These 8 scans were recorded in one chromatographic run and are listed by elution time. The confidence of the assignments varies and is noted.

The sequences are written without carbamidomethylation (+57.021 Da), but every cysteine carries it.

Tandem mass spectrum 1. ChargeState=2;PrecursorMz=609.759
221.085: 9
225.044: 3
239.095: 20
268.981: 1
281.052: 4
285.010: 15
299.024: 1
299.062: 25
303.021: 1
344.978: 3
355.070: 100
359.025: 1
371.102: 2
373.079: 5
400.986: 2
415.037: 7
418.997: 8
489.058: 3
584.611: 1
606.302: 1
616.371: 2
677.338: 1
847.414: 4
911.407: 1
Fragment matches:
606.302	y4
677.338	y5 +A
911.407	y7 +SM[+15.9949]
847.414	y7-CH4SO
Sequence: FCSM[+15.9949]ACAK[+72.0211]R, 40%

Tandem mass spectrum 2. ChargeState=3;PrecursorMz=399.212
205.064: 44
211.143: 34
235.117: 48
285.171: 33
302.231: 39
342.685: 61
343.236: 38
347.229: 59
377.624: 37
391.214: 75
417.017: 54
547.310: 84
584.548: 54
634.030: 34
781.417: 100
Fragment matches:
347.229	y2 +K[+72.0211]K
547.310	y4 +AE
342.685	y5^2 +H
781.417	y6 +P
391.214	y6^2
205.064	b2 +GM[+15.9949]
211.143	internal PL
235.117	internal PH
Sequence: GM[+15.9949]PLPHAEK[+72.0211]K, 85%; else GM[+15.9949]PLPHAEKK[+72.0211], 5%
The doubt is over which residue is modified.
PTMs: oxidation on M2 and lactylation on K9
Theoretical neutral mass: 1194.6067 Da
Explained intensity: 64%
Bonds covered: 5 of 9
Residues whose order the peaks leave open: G1-M2, P3-L4, A7-E8, K9-K10

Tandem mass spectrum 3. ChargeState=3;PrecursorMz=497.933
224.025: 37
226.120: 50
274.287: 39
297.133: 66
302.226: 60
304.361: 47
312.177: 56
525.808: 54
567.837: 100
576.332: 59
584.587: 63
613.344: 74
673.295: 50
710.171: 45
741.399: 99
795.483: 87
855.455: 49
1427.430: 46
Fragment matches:
312.177	y2 +HR
613.344	y4 +TK[+72.0211]
741.399	y5 +Q
525.808	y8^2 +PVL
576.332	y9^2 +T
Sequence: DPQTPVLQTK[+72.0211]HR, 40%

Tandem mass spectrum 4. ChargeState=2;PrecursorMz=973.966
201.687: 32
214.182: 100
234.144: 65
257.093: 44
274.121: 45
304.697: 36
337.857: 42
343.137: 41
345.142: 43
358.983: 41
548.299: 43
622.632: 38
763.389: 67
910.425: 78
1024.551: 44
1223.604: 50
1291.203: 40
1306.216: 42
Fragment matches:
234.144	y2 +SK
548.299	y5 +SQV
763.389	y7 +SQ
910.425	y8 +M[+15.9949]
274.121	b2 +WS
343.137	b3-H2O
Sequence: WSSTSSSK[+72.0211]IM[+15.9949]SQSQVSK with an M+1 precursor, 40%

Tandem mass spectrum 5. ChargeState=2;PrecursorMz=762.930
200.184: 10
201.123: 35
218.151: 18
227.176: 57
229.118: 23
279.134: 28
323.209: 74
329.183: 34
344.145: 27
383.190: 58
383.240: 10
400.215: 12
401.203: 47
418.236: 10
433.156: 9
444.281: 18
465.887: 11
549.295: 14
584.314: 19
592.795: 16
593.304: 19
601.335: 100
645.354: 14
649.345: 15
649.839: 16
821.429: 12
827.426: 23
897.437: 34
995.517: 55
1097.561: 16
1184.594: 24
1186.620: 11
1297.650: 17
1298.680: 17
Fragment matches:
444.281	y4
645.354	y7 +GGS
897.437	y9 +HD
1097.561	y10 +K[+72.0211]
1184.594	y11 +S
592.795	y11^2
1297.650	y12 +I
649.345	y12^2
227.176	b2 +II
Sequence: IIISK[+72.0211]HDGGSPSIK with an M+1 precursor, 40%

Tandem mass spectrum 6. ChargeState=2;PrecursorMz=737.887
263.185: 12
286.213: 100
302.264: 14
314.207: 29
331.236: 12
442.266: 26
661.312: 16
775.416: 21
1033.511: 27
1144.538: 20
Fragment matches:
331.236	y3 +LAK
775.416	y7
1033.511	y9 +EE
314.207	b2 +K[+72.0211]L
442.266	b3 +Q
1144.538	b9
286.213	a2
Sequence: K[+72.0211]LQEESDLELAK, 40%

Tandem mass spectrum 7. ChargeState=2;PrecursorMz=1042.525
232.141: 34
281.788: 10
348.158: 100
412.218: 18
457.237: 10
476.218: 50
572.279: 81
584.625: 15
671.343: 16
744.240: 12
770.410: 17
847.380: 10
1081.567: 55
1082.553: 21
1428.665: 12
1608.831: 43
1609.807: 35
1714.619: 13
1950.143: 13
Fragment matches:
232.141	y2 +GR
572.279	y5 +PQD
671.343	y6 +V
770.410	y7 +V
1081.567	y10 +PVD
1608.831	y15
348.158	b2 +M[+15.9949]K[+72.0211]
476.218	b3 +Q
1609.807	b14
412.218	b3-CH4SO
Sequence: M[+15.9949]K[+72.0211]QPLTTDPVDVVPQDGR, 40%

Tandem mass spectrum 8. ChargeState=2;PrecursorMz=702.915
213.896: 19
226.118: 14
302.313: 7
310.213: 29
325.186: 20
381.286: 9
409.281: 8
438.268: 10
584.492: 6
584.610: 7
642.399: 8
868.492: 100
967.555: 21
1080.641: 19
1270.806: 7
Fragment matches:
642.399	y5
868.492	y7 +PE
967.555	y8 +V
1080.641	y9 +I
226.118	b3 +GAP
325.186	b4 +V
438.268	b5 +I
310.213	internal PVI
409.281	internal PVIV
Sequence: GAPVIVPELGK[+72.0211]PR, 35%

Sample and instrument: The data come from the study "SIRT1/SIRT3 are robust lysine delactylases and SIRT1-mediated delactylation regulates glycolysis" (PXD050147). Species of origin: Homo sapiens. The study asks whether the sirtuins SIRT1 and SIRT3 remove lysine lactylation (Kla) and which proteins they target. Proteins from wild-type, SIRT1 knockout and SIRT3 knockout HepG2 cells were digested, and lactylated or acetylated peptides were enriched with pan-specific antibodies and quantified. Experimental condition: strain: HepG2; material: cells; health: hepatoblastoma; genotype: wild type; extract: lysine lactylation peptide enrichment (pan anti-Kla). Proteins were cut into peptides with trypsin. Which instrument and fragmentation? Q Exactive HF and HCD.